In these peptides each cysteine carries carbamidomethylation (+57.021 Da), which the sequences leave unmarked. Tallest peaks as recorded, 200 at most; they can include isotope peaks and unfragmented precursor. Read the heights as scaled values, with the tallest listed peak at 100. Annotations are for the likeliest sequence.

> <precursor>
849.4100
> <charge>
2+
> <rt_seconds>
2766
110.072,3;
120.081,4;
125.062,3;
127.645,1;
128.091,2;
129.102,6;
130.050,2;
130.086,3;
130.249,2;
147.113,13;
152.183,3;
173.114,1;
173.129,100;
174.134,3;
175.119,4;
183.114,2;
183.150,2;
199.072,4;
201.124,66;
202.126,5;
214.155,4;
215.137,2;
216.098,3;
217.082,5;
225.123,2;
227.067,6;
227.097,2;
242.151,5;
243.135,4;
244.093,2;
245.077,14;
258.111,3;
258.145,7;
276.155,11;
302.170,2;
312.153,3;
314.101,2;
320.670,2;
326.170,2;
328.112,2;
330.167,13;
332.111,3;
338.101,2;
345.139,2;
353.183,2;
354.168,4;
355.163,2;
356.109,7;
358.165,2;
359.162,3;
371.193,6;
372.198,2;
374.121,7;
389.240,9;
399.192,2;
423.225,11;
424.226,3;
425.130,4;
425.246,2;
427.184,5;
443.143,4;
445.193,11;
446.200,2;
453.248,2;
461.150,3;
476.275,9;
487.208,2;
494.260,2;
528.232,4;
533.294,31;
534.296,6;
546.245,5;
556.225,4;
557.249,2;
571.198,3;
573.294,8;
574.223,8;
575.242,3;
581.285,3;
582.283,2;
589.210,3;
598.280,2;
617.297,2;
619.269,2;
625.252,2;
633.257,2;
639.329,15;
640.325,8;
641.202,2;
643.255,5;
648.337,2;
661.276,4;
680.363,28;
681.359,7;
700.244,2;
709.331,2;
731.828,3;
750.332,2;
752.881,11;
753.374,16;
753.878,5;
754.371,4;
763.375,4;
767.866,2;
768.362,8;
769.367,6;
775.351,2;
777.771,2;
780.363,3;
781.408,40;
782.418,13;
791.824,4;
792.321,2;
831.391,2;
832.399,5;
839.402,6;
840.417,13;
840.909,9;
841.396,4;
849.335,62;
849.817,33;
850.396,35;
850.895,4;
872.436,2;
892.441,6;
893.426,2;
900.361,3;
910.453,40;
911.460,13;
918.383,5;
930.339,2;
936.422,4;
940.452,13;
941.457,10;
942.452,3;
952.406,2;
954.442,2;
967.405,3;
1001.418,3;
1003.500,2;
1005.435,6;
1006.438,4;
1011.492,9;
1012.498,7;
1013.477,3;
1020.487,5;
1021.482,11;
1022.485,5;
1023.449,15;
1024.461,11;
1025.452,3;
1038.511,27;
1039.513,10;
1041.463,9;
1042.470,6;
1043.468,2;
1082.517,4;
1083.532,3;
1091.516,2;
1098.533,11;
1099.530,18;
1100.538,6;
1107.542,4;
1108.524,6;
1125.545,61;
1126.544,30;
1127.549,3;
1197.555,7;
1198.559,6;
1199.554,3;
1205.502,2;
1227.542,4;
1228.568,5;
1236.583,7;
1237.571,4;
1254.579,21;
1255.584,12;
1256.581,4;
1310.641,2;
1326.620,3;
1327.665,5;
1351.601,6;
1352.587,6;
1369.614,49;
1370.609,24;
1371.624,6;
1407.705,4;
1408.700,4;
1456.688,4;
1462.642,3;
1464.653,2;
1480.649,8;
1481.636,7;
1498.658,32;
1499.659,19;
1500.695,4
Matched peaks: none
Sequences that fit: unidentified

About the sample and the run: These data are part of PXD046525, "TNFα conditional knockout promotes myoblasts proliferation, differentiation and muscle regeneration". Biological source: Mus musculus. Sample details: material: primary myoblasts; genotype: floxed control (Tnf flox); time: 2 days differentiation; extract: cytoplasmic protein fraction. Enzyme: trypsin. Measured on Orbitrap Exploris 480 (HCD).